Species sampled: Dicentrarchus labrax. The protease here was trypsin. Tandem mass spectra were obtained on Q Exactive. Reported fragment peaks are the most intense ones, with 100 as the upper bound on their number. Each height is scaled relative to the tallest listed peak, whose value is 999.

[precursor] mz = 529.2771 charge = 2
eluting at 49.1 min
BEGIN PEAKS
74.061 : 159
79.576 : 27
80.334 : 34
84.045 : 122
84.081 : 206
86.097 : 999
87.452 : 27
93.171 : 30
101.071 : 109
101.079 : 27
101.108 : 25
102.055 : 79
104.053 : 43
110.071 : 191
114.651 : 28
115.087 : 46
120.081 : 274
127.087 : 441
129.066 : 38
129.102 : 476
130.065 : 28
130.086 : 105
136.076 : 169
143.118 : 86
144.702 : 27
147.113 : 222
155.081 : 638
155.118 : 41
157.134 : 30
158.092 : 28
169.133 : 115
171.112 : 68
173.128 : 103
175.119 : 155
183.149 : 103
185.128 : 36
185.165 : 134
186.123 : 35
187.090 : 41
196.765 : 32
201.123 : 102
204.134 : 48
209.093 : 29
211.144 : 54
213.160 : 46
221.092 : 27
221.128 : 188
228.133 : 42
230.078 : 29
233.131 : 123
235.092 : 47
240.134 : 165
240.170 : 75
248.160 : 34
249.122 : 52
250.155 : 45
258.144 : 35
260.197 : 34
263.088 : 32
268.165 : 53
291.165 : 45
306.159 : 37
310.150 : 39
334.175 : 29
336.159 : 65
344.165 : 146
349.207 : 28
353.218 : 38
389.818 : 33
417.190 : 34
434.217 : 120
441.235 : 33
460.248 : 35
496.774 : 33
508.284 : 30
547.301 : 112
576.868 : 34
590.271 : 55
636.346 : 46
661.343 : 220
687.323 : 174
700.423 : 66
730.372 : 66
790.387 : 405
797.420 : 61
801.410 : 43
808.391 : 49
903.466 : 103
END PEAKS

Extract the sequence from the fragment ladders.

Taking the precursor at m/z 529.2771 with its charge of 2+, we get a neutral mass of 1056.540 Da.

y-ion series, C-terminus onward, starting at 19.018 (water plus a proton):
y1 175.119: +156.101 = R
y2 306.159: +131.040 = M
y3 434.217: +128.058 = Q
y4 547.301: +113.084 = L/I
y5 661.343: +114.042 = N
y6 790.387: +129.044 = E
y7 903.466: +113.079 = L/I
Delta mass, final y ion to intact peptide (MH+): 154.08 = a gap that may be G + P (this step gives no order)

With a proton (1.007) as the starting point, the b ladder from the N-terminus reads:
b2 155.081: +154.074 = a gap that may be G + P (this step gives no order)
b3 268.165: +113.084 = L/I

Combined: [154.074 Da]LENLQMR. These steps give only the mass of each gap. Read L as L or I.

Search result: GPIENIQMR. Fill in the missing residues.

154.074 = GP (calculated 154.074)
Its calculated mass is 1056.539 Da, and the precursor gives 1056.540.

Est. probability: 99%
Peak identities: 84.045 is imm. E-H2O, 86.097 is imm. L/I, 101.071 is imm. Q, 102.055 is imm. E, 104.053 is imm. M, 127.087 is a2, 155.081 is b2, 158.092 is y1-NH3, 175.119 is y1, 240.170 is a3, 250.155 is b3-H2O, 268.165 is b3, 306.159 is y2, 417.190 is y3-NH3, 434.217 is y3, 547.301 is y4, 661.343 is y5, 790.387 is y6, 903.466 is y7